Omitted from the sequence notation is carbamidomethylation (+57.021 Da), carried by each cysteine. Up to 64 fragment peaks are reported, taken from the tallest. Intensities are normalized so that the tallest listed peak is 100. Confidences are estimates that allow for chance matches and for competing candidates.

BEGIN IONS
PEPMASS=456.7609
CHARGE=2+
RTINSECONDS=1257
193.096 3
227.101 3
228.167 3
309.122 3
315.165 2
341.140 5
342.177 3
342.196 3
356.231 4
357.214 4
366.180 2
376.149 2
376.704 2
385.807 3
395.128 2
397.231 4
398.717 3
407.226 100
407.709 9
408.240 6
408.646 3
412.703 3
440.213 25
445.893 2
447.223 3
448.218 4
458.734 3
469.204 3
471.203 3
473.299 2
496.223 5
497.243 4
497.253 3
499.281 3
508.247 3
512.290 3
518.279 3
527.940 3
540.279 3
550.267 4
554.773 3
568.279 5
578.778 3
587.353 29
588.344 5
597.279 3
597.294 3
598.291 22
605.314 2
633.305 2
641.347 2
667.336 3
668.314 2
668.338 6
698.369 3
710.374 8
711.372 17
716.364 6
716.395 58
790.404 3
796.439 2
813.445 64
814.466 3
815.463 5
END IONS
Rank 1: VPENVQVK (confident, 99%)
Modified residues: none; Molecular formula: C40H69N11O13; Calculated monoisotopic mass: 911.5076 Da; Intensity explained: 59%; Backbone bonds with an ion: 5 of 7; Source protein: Uncharacterized protein (NEF87_001340, A0ABY6HNH3); Location: 119-126; Neutral mass: 911.507 Da
Fragment assignments:
- 227.101: int PE
- 342.177: int NVQ
- 356.231: y_3-18
- 357.214: y_3-17
- 398.717: y_7-17^2
- 407.226: y_7^2
- 440.213: b_4
- 473.299: y_4
- 587.353: y_5
- 667.336: b_6
- 698.369: y_6-18
- 716.395: y_6
- 813.445: y_7

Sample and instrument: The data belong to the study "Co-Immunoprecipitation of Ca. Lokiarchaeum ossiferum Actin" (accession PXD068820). The sample comes from Candidatus Lokiarchaeum ossiferum. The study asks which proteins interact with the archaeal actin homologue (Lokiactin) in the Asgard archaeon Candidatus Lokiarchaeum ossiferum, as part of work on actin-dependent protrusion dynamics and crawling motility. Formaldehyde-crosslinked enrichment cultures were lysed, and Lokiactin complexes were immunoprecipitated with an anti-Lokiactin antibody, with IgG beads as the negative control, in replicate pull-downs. Sample details: material: formaldehyde-crosslinked cell lysate; treatment: anti-Lokiactin antibody pull-down; extract: immunoprecipitation, on-bead digest. Digestion enzyme: trypsin. Instrument for these spectra: timsTOF HT.